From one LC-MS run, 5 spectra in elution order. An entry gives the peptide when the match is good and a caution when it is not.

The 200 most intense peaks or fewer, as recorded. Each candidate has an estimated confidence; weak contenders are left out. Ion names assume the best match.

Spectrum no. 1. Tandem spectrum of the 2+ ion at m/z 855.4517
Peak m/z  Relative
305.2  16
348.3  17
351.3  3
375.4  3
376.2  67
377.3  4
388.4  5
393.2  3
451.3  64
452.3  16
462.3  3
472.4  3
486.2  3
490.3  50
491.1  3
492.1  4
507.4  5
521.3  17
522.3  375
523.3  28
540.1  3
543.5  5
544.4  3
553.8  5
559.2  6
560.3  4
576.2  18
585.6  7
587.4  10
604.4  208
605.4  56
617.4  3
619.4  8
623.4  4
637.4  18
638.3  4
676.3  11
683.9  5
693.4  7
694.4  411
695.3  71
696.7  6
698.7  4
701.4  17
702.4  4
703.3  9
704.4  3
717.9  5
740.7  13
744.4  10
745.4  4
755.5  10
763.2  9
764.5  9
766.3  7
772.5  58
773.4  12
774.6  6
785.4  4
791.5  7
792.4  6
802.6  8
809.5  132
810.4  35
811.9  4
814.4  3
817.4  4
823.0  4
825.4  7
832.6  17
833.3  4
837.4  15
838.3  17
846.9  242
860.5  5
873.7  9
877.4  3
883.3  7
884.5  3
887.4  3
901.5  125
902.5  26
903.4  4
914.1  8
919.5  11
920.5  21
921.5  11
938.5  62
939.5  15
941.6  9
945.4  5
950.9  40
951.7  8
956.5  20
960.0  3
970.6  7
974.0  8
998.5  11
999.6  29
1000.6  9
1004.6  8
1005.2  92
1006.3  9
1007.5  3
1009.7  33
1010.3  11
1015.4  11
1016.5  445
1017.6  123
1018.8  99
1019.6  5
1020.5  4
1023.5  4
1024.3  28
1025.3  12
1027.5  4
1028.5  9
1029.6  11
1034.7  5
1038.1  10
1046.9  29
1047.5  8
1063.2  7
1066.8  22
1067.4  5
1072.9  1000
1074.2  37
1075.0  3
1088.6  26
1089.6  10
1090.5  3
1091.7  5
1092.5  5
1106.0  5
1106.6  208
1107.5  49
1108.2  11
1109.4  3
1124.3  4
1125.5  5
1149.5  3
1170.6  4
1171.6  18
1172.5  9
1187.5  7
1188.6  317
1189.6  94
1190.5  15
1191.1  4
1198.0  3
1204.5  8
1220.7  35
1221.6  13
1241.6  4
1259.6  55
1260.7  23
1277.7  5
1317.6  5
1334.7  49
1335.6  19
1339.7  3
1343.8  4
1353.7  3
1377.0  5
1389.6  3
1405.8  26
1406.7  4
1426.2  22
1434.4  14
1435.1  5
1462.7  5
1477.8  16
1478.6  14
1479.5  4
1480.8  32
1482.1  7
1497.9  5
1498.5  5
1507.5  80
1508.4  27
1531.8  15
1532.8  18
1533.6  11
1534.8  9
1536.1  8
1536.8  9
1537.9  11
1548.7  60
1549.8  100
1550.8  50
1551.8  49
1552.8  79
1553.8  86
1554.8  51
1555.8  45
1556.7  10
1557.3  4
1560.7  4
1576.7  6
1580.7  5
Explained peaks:
y1: 451.3
y2: 522.3
y4: 694.4
y5: 809.5
y6: 938.5
y7: 1009.7
y8: 1106.6
y9: 1220.7
y10: 1334.7
b1: 376.2
b2: 490.3
b3: 604.4
b5: 772.5
b6: 901.5
b7: 1016.5
b9: 1188.6
b10: 1259.6
y6-H2O: 920.5
y8-H2O: 1088.6
b7-NH3: 999.6
b1 13C: 377.3
y1 13C: 452.3
y2 13C: 523.3
b3 13C: 605.4
y4 13C: 695.3
b5 13C: 773.4
y5 13C: 810.4
b6 13C: 902.5
y6-H2O 13C: 921.5
y6 13C: 939.5
b7-NH3 13C: 1000.6
b7 13C: 1017.6
y8-H2O 13C: 1089.6
y8 13C: 1107.5
b9 13C: 1189.6
y9 13C: 1221.6
b10 13C: 1260.7
y10 13C: 1335.6
Matches:
1) [TMTpro]-ANNPAEDGDAK[TMTpro] (confidence 99%)
Mods: a TMTpro tag on the N-terminus and a TMTpro tag on K11; Theoretical neutral mass: 1708.8877 Da; Measured neutral mass: 1708.889 Da; Stretches of unproven order: G8-D9

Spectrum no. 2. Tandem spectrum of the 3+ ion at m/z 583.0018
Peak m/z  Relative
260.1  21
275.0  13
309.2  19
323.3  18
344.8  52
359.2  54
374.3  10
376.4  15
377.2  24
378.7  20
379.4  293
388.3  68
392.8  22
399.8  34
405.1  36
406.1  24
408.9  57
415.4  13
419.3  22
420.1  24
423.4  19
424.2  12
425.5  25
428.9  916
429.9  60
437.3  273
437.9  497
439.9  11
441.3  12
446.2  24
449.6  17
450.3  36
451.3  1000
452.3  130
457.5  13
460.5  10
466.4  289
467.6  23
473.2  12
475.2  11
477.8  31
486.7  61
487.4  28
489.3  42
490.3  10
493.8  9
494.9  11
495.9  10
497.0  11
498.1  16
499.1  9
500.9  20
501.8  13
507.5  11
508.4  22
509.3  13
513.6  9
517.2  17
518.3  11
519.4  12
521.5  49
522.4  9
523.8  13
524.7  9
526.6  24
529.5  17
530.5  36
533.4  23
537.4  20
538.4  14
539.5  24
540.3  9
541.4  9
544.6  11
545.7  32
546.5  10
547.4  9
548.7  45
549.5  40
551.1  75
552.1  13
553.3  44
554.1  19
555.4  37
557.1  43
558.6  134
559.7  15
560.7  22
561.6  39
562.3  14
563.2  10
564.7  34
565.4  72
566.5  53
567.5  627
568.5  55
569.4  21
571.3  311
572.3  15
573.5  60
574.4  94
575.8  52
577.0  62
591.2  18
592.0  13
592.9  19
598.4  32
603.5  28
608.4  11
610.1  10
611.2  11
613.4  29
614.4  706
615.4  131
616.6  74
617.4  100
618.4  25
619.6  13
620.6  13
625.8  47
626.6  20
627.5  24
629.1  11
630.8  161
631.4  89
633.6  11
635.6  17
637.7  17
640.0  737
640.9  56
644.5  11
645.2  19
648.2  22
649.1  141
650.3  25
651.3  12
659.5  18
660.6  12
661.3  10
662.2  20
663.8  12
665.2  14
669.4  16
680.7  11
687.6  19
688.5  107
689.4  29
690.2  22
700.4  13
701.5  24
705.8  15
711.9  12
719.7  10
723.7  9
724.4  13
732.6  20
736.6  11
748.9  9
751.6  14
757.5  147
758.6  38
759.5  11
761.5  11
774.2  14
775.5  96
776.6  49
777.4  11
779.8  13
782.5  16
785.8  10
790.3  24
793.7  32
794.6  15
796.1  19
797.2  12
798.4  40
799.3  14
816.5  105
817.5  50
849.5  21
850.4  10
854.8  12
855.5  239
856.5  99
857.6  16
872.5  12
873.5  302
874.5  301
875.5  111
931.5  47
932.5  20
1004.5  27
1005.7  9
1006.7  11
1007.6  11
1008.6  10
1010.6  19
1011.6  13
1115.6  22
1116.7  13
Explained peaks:
y1: 451.3
y2: 614.4
y4: 816.5
y5: 873.5
y5^2: 437.3
b2: 489.3
b3: 617.4
b4: 688.5
b5: 775.5
b6^2: 437.9
b7: 931.5
b7^2: 466.4
b9^2: 567.5
b10^2: 649.1
y4-H2O: 798.4
y5-H2O: 855.5
b5-H2O: 757.5
b5-H2O^2: 379.4
b6-H2O^2: 428.9
b9-H2O^2: 558.6
b10-H2O^2: 640.0
y1 13C: 452.3
b2 13C: 490.3
y2 13C: 615.4
b3 13C: 618.4
b4 13C: 689.4
b5-H2O 13C: 758.6
b5 13C: 776.6
y4-H2O 13C: 799.3
y4 13C: 817.5
y5-H2O 13C: 856.5
b7 13C: 932.5
Matches:
1) [TMTpro]-ALQASVGN[Deamidated]SYK[TMTpro] (confidence 98%)
Mods: a TMTpro tag on the N-terminus, deamidation on N8 and a TMTpro tag on K11; Theoretical neutral mass: 1745.9809 Da; Measured neutral mass: 1745.984 Da; Stretches of unproven order: A1-L2, N8-S9

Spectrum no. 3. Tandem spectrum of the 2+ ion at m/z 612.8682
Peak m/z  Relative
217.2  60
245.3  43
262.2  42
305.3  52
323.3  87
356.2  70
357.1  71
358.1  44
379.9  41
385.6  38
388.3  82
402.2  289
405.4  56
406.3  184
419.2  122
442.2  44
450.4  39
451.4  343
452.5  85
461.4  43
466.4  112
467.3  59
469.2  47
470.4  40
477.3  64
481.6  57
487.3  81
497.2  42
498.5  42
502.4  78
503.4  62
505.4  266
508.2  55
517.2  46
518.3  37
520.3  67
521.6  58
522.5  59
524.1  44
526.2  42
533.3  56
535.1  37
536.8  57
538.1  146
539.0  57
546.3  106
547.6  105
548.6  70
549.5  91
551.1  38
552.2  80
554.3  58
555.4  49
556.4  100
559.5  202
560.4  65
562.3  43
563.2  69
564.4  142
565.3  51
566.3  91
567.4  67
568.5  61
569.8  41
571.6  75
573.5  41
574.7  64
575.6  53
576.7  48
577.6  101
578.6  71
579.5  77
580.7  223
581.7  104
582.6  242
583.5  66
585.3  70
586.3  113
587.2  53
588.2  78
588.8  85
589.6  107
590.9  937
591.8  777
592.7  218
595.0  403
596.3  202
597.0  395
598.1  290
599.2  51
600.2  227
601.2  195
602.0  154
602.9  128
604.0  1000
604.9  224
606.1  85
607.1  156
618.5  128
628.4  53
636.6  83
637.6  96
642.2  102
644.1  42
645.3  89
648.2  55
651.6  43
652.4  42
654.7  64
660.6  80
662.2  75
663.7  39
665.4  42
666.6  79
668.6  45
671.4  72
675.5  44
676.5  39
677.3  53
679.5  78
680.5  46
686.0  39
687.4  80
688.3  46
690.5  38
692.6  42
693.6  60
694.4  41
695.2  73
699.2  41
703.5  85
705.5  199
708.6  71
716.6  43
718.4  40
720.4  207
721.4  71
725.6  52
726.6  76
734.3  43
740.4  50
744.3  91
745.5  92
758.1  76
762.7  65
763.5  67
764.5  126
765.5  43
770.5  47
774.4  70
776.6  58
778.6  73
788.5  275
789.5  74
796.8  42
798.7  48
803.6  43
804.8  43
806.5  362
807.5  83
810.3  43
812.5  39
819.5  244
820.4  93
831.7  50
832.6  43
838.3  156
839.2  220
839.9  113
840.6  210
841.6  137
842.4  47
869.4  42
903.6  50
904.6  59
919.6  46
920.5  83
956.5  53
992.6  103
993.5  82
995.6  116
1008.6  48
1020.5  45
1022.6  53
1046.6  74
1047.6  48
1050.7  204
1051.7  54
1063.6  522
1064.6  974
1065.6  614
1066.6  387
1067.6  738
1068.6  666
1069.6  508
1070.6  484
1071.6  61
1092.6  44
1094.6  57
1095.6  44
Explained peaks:
y3: 419.2
y4: 520.3
y6: 720.4
y7: 819.5
b1: 406.3
b2: 505.4
b3: 618.5
b4: 705.5
b5: 806.5
b6: 903.6
b7: 1050.7
y3-NH3: 402.2
y6-NH3: 703.5
b2-H2O: 487.3
b4-H2O: 687.4
b5-H2O: 788.5
precursor-H2O^2: 604.0
b4-H2O 13C: 688.3
y6 13C: 721.4
b5-H2O 13C: 789.5
b5 13C: 807.5
y7 13C: 820.4
b7 13C: 1051.7
Matches:
1) [TMTpro]-TVLSTPFR (confidence 99%)
Mods: a TMTpro tag on the N-terminus; Theoretical neutral mass: 1223.7199 Da; Measured neutral mass: 1223.722 Da; Stretches of unproven order: none

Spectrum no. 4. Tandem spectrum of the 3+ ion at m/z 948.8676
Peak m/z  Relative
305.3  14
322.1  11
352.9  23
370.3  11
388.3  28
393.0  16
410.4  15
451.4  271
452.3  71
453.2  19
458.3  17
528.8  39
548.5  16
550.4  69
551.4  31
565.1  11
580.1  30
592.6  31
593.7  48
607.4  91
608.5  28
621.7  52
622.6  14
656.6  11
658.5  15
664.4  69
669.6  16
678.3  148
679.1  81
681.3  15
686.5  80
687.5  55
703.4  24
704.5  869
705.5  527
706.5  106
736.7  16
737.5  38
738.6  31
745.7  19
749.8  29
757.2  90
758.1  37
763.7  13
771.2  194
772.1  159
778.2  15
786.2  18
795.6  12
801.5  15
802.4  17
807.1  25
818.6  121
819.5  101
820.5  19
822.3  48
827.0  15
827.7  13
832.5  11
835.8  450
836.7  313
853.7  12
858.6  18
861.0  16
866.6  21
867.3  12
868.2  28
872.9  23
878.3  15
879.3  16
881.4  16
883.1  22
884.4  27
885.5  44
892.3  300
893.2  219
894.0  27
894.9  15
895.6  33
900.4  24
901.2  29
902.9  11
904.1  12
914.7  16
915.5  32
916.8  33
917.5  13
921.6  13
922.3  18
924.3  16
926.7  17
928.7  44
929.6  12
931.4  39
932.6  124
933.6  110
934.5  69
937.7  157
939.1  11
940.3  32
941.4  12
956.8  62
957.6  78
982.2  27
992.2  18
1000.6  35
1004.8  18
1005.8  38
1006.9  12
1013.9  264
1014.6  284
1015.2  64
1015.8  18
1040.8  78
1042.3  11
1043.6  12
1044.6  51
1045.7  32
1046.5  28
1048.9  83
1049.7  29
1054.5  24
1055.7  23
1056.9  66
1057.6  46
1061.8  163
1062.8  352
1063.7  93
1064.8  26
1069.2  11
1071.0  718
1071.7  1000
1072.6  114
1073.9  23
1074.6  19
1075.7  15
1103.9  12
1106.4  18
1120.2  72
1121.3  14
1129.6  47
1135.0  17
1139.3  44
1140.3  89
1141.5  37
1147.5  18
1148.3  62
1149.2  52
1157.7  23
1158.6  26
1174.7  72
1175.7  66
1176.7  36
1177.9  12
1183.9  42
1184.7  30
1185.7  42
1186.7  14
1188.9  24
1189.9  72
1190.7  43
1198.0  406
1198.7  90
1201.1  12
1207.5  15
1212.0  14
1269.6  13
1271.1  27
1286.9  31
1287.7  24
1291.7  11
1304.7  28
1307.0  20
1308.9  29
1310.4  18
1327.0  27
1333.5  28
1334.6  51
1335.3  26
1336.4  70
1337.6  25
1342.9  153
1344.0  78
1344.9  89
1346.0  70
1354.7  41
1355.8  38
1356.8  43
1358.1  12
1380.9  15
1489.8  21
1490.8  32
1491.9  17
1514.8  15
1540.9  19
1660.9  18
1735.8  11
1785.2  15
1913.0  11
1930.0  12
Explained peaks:
y1: 451.4
y2: 550.4
y3: 607.4
y4: 704.5
y5: 818.6
y6: 932.6
y8: 1174.7
y10: 1489.8
b1: 737.5
b4^2: 528.8
b5: 1185.7
b7^2: 678.3
b9^2: 835.8
b10^2: 892.3
b12^2: 1013.9
b13^2: 1071.0
b15^2: 1148.3
b16^2: 1198.0
y4-H2O: 686.5
y6-NH3: 915.5
y7-NH3: 1044.6
y1 13C: 452.3
y2 13C: 551.4
y3 13C: 608.5
y7-NH3 13C: 1045.7
y8 13C: 1175.7
b5 13C: 1186.7
Matches:
1) [TMTpro]-K[TMTpro]GFN[Deamidated]EGLWEIENNPGVK[TMTpro] (confidence 50%)
2) [TMTpro]-K[TMTpro]GFNEGLWEIEN[Deamidated]NPGVK[TMTpro] (confidence 30%)
3) [TMTpro]-K[TMTpro]GFNEGLWEIENN[Deamidated]PGVK[TMTpro] (confidence 10%)
Positional isomers that this scan does not fully resolve.
Measured neutral mass: 2843.581 Da

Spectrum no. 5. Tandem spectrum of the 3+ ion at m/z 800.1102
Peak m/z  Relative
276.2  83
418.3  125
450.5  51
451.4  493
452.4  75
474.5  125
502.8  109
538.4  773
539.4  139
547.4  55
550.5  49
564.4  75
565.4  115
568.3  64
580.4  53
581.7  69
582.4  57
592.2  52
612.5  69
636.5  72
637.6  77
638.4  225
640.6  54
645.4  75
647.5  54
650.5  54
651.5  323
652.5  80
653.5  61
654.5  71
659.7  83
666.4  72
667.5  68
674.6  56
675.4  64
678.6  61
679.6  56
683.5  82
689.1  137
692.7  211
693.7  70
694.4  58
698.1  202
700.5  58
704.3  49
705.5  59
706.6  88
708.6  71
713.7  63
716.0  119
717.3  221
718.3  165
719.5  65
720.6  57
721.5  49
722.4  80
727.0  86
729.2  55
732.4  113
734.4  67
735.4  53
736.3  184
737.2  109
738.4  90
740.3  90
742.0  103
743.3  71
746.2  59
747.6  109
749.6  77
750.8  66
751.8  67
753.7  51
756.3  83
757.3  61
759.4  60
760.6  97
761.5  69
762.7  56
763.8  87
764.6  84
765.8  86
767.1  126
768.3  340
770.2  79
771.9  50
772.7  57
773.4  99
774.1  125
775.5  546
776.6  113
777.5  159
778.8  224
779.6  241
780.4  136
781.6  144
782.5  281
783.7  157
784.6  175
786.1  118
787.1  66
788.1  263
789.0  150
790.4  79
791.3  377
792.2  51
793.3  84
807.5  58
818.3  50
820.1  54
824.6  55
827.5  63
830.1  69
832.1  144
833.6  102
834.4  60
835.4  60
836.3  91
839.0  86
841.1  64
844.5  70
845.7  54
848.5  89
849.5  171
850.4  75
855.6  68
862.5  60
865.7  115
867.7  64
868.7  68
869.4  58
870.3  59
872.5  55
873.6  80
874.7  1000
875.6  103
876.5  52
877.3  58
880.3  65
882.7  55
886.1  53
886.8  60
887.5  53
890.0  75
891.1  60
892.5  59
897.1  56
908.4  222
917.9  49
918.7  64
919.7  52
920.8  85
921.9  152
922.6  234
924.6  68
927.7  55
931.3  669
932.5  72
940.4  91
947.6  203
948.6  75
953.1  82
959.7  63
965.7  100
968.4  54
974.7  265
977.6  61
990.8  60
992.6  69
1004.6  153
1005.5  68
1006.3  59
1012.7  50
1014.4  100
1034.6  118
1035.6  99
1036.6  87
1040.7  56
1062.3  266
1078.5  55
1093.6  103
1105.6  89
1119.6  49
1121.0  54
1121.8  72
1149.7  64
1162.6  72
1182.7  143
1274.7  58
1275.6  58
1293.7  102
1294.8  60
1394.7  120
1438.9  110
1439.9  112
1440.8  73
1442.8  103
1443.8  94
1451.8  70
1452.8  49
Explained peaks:
y1: 451.4
y2: 538.4
y3: 651.5
y4: 722.4
y6: 947.6
y6^2: 474.5
y7: 1004.6
y7^2: 502.8
y8: 1105.6
b1: 418.3
b7: 1093.6
b9: 1293.7
b10: 1394.7
b10^2: 698.1
b11: 1451.8
b13^2: 839.0
b14^2: 874.7
b15^2: 931.3
b16^2: 974.7
b4-H2O: 700.5
b9-H2O^2: 638.4
b10-H2O^2: 689.1
b16-H2O^2: 965.7
b5 or y5-NH3: 833.6
y1 13C: 452.4
y2 13C: 539.4
y3 13C: 652.5
y6 13C: 948.6
y7 13C: 1005.5
b9 13C: 1294.8
b11 13C: 1452.8
Matches:
1) [TMTpro]-INSVDMESLTGPQAISK[TMTpro] (confidence 99%)
Mods: a TMTpro tag on the N-terminus and a TMTpro tag on K17; Theoretical neutral mass: 2397.3071 Da; Measured neutral mass: 2397.309 Da; Stretches of unproven order: N2-E7, S8-L9, P12-Q13

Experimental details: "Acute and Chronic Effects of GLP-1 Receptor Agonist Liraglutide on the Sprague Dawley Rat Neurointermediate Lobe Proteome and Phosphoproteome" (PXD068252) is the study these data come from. Origin (species): Rattus norvegicus. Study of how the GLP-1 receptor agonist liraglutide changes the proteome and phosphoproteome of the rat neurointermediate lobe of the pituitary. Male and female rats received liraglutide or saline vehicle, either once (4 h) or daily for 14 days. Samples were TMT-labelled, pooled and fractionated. Experimental condition: material: neurointermediate lobe of pituitary; strain: Sprague Dawley; fraction: 10. Peptides were generated by digestion with trypsin. Spectra from Orbitrap Fusion Lumos, fragmentation method CID. Expect fragment mass errors of up to 0.5 m/z.